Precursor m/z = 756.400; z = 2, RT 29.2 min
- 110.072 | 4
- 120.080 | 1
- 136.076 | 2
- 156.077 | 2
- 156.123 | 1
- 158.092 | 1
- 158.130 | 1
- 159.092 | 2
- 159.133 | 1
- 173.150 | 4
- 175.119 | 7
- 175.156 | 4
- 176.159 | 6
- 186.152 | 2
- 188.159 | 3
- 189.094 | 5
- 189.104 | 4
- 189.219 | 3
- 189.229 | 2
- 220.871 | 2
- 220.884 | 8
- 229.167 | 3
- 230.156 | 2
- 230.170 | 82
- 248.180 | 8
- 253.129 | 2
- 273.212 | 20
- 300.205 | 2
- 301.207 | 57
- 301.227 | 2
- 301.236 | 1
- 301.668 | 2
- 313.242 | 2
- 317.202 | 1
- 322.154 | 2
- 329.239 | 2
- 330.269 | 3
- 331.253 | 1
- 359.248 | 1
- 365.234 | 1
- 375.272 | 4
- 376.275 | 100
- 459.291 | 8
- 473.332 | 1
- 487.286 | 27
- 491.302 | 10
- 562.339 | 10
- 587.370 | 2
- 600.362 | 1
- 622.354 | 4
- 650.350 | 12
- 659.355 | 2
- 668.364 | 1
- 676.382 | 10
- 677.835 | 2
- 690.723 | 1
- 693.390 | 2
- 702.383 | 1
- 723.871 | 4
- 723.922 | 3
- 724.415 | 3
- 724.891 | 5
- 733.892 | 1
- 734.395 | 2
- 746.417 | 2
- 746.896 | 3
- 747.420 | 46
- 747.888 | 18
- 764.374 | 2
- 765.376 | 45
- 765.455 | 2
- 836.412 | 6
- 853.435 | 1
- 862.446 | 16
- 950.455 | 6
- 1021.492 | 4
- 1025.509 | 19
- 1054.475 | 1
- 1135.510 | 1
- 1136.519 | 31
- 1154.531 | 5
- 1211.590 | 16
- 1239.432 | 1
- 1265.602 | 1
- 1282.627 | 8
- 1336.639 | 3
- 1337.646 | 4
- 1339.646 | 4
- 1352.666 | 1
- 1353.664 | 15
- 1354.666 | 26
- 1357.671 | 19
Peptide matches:
  [TMT6plex]-AWYDANADK[TMT6plex]	0.99
Modified residues: a TMT 6/10/11-plex tag on the N-terminus and a TMT 6/10/11-plex tag on K9; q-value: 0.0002
Matched peaks: 136.076 -> imm Y, 159.092 -> imm W, 230.170 -> whole tag, 273.212 -> a1, 301.207 -> b1, 359.248 -> y1-NH3, 376.275 -> y1, 459.291 -> a2, 487.286 -> b2, 491.302 -> y2, 562.339 -> y3, 622.354 -> a3, 650.350 -> b3, 659.355 -> y4-NH3, 676.382 -> y4, 747.420 -> y5, 747.888 -> p-NH3^2+, 765.376 -> b4, 836.412 -> b5, 862.446 -> y6, 950.455 -> b6, 1021.492 -> b7, 1025.509 -> y7, 1136.519 -> b8, 1211.590 -> y8

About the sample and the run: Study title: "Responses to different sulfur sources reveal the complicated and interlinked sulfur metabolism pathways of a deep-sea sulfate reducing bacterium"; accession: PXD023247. Sampled organism(s): Oceanidesulfovibrio marinus. Experimental condition: run type: fraction series; strain: CS1; material: cells. Protease used: trypsin. Instrument = Q Exactive Plus; fragmentation = HCD.